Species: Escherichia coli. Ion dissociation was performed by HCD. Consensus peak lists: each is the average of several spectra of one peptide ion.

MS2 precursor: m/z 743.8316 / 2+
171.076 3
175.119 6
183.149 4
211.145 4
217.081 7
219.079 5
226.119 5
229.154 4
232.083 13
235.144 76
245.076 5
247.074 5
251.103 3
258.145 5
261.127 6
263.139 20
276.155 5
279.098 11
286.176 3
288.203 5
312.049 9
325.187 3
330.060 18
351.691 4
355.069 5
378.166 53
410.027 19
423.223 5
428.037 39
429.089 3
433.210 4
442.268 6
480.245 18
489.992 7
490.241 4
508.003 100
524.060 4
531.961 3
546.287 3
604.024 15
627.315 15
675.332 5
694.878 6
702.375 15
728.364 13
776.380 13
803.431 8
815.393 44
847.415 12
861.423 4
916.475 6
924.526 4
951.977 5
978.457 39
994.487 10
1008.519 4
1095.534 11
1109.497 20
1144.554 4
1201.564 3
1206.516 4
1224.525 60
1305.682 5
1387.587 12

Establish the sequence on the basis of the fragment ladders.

For precursor m/z 743.8316 and charge 2+: neutral mass 1485.649 Da.

The y ions, taken from the C-terminus, build up from water plus a proton (19.018):
y2 276.155: +257.137 = perhaps E + K, or R + T (order unknown)
y3 423.223: +147.068 = F
y4 480.245: +57.022 = G
y5 627.315: +147.070 = F
y6 728.364: +101.049 = T
y7 815.393: +87.029 = S
y8 978.457: +163.064 = Y
y9 1109.497: +131.040 = M
y10 1224.525: +115.028 = D
y11 1387.587: +163.062 = Y
From the final y ion to the whole peptide (MH+): 99.07 = V

b ions: N-terminus first, starting mass one proton (1.007):
b2 263.139: +262.132 = perhaps V + Y (order unknown)
b3 378.166: +115.027 = D

From these steps alone: VYDMYSTFGF{257.137}.

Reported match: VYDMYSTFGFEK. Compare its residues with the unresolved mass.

257.137 Da is EK, whose residues add up to 257.138.
Whole peptide: calculated 1485.649 Da, measured 1485.649.

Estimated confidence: 99%
Marked peaks:
int. DM-28 219.079
a2 235.144
int. DM 247.074
int. YS 251.103
y2-18 258.145
b2 263.139
y2 276.155
int. YD 279.098
b3 378.166
y3 423.223
y4 480.245
y5 627.315
y6 728.364
y7 815.393
y8 978.457
y9 1109.497
y10-18 1206.516
y10 1224.525
y11 1387.587